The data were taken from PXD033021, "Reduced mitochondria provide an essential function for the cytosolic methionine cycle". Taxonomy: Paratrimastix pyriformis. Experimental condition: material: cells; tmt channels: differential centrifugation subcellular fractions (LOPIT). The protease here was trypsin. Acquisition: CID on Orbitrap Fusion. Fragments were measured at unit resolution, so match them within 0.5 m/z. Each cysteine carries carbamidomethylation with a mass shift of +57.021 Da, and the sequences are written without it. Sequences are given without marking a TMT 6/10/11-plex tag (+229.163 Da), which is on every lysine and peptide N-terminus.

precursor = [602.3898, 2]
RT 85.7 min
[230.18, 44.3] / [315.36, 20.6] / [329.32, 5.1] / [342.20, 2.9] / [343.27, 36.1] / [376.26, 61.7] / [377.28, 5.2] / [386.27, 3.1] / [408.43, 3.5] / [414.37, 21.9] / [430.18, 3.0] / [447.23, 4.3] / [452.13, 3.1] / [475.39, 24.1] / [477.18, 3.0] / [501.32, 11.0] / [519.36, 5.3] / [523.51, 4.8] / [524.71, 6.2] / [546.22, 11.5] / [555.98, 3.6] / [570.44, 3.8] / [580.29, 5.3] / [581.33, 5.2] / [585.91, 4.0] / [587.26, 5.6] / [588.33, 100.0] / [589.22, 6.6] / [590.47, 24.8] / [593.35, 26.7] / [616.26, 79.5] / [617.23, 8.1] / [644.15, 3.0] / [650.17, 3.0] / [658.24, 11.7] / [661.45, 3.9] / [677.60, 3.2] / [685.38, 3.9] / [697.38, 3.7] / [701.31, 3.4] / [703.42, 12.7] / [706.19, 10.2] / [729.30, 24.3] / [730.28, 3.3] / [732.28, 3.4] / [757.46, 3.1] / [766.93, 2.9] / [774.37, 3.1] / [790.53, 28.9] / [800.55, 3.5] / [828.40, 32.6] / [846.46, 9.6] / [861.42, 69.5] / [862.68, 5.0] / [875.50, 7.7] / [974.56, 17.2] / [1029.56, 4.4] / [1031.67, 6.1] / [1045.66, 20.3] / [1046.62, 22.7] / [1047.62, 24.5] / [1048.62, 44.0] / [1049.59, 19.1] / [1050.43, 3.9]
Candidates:
1) IASDLVK, probability 99%
Formula: C49[13C]8H100N10[15N]2O15 | Cleavages seen: 6 of 6 | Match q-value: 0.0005 | Protein: Glycine--tRNA ligase 1 (PAPYR_6672, A0ABQ8UJW9) | Protein positions: 371-377 | Species: Paratrimastix pyriformis | Neutral mass: 1202.765 Da | Order taken from the database: none
Fragment annotation: 315.36 a(1), 343.27 b(1), 376.26 y(1), 377.28 y(1)+i, 386.27 a(2), 414.37 b(2), 475.39 y(2), 501.32 b(3), 570.44 y(3)-H2O, 588.33 y(3), 589.22 y(3)+i, 593.35 p-H2O^2, 616.26 b(4), 617.23 b(4)+i, 685.38 y(4)-H2O, 703.42 y(4), 729.30 b(5), 730.28 b(5)+i, 790.53 y(5), 828.40 b(6), 861.42 y(6)